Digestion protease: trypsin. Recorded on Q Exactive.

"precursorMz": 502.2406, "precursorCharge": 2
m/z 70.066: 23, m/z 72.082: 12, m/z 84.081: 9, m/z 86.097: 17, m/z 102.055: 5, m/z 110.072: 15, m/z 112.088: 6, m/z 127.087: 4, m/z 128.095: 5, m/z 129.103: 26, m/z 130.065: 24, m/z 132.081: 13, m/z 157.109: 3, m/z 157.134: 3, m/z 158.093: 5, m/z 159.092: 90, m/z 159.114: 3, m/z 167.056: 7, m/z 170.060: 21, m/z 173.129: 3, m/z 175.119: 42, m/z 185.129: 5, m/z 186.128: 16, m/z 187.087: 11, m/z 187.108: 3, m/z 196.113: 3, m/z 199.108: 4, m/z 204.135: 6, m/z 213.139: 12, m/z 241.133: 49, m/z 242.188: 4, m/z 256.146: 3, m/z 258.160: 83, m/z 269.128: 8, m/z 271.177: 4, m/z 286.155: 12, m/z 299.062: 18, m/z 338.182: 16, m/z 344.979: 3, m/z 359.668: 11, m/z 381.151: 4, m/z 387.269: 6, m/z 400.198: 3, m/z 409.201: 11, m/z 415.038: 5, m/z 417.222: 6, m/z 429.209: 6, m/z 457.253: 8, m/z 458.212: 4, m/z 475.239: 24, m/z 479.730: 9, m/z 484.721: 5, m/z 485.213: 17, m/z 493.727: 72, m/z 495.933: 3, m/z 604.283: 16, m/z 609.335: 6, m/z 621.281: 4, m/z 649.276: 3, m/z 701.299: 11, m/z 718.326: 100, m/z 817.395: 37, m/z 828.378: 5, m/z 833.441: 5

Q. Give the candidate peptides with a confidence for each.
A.
1. WVNEHYR - high, 99%

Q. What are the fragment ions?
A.
72.082  imm(V)
102.055  imm(E)
110.072  imm(H)
112.088  imm(R-NH3)
157.109  y(1)-H2O
158.093  y(1)-NH3
159.092  imm(W)
175.119  y(1)
258.160  a(2)
286.155  b(2)
338.182  y(2)
359.668  y(5)²⁺
381.151  int NEH
400.198  b(3)
409.201  y(6)²⁺
458.212  y(3)-NH3
475.239  y(3)
493.727  precursor-NH3²⁺
604.283  y(4)
649.276  b(5)-NH3
701.299  y(5)-NH3
718.326  y(5)
817.395  y(6)

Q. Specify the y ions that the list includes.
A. y1, y2, y3, y4, y5 and y6.

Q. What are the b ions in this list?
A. b2 and b3.